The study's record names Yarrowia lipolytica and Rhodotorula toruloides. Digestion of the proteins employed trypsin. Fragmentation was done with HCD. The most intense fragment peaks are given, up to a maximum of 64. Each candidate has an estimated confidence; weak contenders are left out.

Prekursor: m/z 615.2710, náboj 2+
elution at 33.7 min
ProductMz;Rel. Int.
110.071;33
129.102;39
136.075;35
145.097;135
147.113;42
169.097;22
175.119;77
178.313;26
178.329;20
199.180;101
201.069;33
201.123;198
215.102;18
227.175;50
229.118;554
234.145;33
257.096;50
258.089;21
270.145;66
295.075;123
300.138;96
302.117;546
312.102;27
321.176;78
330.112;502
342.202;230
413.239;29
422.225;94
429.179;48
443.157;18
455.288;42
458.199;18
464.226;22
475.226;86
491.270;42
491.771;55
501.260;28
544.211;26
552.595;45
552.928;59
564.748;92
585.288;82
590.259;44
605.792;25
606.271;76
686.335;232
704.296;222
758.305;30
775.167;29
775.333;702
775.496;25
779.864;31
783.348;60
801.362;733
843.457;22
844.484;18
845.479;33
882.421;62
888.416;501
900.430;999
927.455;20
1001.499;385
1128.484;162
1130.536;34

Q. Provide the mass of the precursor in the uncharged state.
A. Neutral mass = 2 × (m/z − 1.00728) = 1228.527 Da.

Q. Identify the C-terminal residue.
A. That is lysine (K).

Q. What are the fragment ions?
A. y1-18 at 129.10, immonium Y at 136.08, y1 at 147.11, int(VD) at 215.10, y2 at 234.15, a2 at 302.12, b2-18 at 312.10, y3 at 321.18, b2 at 330.11, y4 at 422.23, b3 at 429.18, int(C[+125.0477]VD) at 443.16, b4 at 544.21, y9^2+ at 564.75, y5 at 585.29, precursor-18^2+ at 606.27, y6 at 686.34, y7-18 at 783.35, y7 at 801.36, y8-18 at 882.42, y8 at 900.43, y9 at 1128.48

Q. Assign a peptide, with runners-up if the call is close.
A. TC[+125.0477]VDTYTSSK
ID confidence: near certain
Alternatives: none close

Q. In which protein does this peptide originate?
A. alpha-1,2-Mannosidase (AAT19DRAFT_8932, A0A2T0AIP5, Rhodotorula toruloides), residues 419 to 428 (other genes whose proteins hold it: 2).

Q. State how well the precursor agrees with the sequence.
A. Theoretical m/z 615.2714; mass error -0.6 ppm.

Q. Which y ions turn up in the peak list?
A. y1, y2, y3, y4, y5, y6, y7, y8 and y9.